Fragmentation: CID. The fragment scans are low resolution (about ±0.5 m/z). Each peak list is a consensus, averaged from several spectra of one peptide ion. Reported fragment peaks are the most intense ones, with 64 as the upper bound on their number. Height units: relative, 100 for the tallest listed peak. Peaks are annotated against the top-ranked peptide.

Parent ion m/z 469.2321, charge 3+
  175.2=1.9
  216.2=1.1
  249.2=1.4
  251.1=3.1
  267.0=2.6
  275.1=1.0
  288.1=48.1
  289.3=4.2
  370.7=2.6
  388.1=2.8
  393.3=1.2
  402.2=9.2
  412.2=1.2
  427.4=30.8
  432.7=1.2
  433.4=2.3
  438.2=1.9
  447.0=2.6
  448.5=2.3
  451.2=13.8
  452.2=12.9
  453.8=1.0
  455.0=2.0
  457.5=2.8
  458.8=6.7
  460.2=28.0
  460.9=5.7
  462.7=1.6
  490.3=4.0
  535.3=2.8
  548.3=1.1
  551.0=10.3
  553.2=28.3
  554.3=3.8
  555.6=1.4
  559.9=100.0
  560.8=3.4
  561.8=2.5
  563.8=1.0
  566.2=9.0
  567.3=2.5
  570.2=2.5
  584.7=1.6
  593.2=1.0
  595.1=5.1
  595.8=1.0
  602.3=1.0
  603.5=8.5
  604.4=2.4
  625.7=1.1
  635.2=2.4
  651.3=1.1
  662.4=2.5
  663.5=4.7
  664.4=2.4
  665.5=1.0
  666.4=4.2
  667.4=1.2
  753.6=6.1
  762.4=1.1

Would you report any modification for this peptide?
No modification to report.

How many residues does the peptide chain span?
Its length is 12 residues.

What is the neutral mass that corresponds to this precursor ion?
It is 1404.674 Da, since (m/z − 1.00728) × 3 gives that value.

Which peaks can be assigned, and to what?
288.1 (y2 +LR) | 490.3 (y4 +SD) | 603.5 (y5 +I) | 370.7 (y6^2 +H) | 427.4 (y7^2 +L) | 267.0 (b2 +HE) | 553.2 (b5 +NGD) | 666.4 (b6 +L) | 402.2 (b7^2 +H) | 458.8 (b8^2 +I) | 559.9 (b10^2 +SD) | 535.3 (b5-18) | 551.0 (b10-18^2) | 554.3 (b5 13C) | 604.4 (y5 13C) | 667.4 (b6 13C)

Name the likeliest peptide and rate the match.
HENGDLHISDLR
Match confidence: very high

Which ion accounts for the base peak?
The ion b10^2 accounts for m/z 559.9: the first 10 residues (HENGDLHISD), charge 2+.

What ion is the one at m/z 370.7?
Ion: y6^2. m/z: 370.7. Corresponds to the last 6 residues (HISDLR), charge 2+.